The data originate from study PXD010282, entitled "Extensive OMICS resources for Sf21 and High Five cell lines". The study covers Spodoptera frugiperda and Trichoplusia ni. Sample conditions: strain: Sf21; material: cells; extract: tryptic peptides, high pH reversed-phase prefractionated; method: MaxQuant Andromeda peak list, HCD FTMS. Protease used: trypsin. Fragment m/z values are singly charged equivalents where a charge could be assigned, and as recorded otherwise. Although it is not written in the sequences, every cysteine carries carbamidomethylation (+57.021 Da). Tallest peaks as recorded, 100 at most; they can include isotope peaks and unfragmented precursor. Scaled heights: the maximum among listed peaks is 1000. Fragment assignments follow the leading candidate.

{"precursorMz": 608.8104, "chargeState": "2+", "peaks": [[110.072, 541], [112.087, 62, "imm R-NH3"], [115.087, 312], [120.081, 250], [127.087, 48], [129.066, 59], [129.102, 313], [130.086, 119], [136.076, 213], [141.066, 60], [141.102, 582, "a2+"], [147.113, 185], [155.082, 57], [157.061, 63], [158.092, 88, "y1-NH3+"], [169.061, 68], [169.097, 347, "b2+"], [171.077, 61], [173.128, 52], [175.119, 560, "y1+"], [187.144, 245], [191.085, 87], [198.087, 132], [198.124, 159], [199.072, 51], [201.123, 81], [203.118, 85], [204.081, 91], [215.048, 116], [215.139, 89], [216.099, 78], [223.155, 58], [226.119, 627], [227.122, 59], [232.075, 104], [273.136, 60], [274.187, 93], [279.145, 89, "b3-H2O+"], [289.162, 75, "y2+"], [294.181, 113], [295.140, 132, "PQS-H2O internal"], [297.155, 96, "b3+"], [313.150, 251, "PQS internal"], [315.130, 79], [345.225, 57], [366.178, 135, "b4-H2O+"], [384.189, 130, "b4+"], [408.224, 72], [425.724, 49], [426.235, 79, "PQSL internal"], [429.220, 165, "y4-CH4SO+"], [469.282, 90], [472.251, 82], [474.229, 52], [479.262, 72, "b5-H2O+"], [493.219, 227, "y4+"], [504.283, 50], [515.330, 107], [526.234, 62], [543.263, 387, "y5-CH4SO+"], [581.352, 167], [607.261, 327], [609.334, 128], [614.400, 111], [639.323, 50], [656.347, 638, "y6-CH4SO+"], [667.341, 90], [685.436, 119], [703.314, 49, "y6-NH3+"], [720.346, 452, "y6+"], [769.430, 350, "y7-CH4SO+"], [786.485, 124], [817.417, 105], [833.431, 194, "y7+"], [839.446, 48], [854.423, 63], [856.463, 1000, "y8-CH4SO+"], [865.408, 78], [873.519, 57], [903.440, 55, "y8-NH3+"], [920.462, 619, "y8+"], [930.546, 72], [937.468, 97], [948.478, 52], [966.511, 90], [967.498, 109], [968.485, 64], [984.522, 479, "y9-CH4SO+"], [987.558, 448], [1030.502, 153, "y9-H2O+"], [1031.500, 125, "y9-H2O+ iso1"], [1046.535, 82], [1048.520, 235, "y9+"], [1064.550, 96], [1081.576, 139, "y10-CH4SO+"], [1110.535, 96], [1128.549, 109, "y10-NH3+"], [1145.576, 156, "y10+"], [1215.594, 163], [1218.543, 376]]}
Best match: APQSLLNGM(ox)NR (99%)
Elemental formula: C49H85N17O17S
Calculated mass: 1215.6030 Da
Precursor mass error: +2.7 ppm
Share of listed intensity explained: 49%
Precursor neutral mass: 1215.606 Da